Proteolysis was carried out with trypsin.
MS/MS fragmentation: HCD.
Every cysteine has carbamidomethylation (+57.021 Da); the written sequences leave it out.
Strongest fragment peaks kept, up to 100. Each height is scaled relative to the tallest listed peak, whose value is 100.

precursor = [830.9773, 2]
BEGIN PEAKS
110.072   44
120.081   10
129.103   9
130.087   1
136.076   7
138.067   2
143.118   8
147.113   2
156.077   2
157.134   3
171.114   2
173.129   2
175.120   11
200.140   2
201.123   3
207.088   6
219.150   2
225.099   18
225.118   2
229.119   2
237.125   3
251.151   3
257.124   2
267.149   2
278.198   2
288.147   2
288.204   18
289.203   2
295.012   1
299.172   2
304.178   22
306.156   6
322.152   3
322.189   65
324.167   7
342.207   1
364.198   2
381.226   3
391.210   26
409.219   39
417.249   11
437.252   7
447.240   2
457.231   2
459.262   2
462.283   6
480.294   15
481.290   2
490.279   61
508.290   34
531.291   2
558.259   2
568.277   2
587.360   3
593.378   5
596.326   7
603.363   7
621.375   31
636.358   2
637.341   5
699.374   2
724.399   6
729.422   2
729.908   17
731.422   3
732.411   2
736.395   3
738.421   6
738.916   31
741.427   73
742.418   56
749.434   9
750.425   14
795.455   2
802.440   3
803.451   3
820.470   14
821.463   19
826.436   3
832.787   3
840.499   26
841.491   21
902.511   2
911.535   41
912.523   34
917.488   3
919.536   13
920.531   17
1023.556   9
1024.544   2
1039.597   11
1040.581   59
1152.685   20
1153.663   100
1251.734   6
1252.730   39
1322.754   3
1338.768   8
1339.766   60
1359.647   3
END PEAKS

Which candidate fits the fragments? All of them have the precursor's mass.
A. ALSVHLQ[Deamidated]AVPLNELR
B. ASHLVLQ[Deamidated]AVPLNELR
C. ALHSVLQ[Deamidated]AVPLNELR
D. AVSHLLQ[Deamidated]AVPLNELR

It is C, ALHSVLQ[Deamidated]AVPLNELR. b and y ions matched in the spectrum: 16 for A, 17 for B, 20 for C and 16 for D.

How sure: highly likely, 90%
Other contenders: ALHSVLQAVPLN[Deamidated]ELR (less likely, 5%)
Identified fragments (best match): immonium H (110.072); AV-CO internal (143.118); a2 (157.134); AV internal (171.114); y1 (175.120); HS-H2O internal (207.088); HS internal (225.099); LH internal (251.151); y2 (288.204); b3-H2O (304.178); HSV-H2O internal (306.156); b3 (322.189); HSV internal (324.167); a4 (381.226); b4-H2O (391.210); b4 (409.219); y3 (417.249); LHSV internal (437.252); a5 (480.294); b5-H2O (490.279); b5 (508.290); y4 (531.291); a6 (593.378); b6-H2O (603.363); b6 (621.375); y6-NH3 (724.399); y13-H2O^2 (729.908); b7-H2O (732.411); y13^2 (738.916); y6 (741.427); b7 (750.425); y14^2 (795.455); b8-H2O (803.451); b8 (821.463); y7 (840.499); b9-H2O (902.511); y8 (911.535); b9 (920.531); y9-NH3 (1023.556); y9 (1040.581); y10 (1153.663); y11 (1252.730); y12 (1339.766)